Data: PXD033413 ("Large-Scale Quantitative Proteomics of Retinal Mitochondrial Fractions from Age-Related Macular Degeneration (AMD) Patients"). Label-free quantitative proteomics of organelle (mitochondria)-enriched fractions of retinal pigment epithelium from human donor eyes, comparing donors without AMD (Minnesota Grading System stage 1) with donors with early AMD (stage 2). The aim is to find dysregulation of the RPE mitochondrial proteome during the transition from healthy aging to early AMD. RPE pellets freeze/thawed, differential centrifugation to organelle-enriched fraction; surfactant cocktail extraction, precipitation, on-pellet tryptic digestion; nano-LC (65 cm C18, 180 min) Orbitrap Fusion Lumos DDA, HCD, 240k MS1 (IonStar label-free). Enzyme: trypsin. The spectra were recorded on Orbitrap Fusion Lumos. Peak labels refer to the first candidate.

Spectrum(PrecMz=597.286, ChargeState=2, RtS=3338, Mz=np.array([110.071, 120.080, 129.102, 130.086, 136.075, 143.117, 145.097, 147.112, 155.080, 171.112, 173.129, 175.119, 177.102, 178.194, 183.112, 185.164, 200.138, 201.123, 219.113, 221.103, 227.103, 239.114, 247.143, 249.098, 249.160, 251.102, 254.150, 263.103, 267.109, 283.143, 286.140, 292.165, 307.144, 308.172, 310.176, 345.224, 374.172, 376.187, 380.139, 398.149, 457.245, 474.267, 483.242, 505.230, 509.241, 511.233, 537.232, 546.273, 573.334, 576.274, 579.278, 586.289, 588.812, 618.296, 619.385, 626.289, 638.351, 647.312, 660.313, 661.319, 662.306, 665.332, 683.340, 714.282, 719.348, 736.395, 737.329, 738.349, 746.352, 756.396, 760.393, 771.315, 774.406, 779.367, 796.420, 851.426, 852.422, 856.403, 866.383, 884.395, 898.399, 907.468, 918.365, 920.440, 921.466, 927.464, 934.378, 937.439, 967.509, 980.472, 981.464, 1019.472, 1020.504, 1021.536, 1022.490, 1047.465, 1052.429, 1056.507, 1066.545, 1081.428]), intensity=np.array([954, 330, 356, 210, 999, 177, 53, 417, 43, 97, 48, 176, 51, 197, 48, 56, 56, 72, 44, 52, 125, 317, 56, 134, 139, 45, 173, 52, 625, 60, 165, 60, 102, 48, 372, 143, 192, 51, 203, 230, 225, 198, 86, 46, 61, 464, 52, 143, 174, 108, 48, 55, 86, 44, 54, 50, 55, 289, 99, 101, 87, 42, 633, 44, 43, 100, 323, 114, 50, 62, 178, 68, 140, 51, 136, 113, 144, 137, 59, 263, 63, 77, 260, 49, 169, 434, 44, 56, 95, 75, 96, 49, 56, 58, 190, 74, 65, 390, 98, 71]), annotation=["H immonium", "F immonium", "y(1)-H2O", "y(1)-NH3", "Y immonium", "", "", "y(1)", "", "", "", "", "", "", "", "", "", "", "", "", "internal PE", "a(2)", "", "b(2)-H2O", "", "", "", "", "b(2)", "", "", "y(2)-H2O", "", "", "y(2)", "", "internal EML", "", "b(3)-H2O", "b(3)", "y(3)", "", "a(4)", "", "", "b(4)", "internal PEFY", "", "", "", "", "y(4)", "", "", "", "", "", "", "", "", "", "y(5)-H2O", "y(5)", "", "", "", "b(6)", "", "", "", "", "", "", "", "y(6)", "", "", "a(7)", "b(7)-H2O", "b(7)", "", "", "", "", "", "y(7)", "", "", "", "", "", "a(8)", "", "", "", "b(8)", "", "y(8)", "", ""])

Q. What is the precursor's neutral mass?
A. Computed: 1192.557 Da. Method: (m/z − 1.00728) × 2.

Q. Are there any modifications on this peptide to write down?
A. No modification to report.

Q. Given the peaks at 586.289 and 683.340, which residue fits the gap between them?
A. It works out to 97.051, which fits proline (P) (residue mass 97.053).

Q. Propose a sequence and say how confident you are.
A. HEMLPEFYK 0.99
Probably co-isolated: NKDQGTYEDYVEGLR, charge 3, m/z 596.28; its peaks: y(1) = 175.119; y(3) = 345.224; y(4) = 474.267; y(5) = 573.334; y(6) = 736.395; y(7) = 851.426; y(8) = 980.472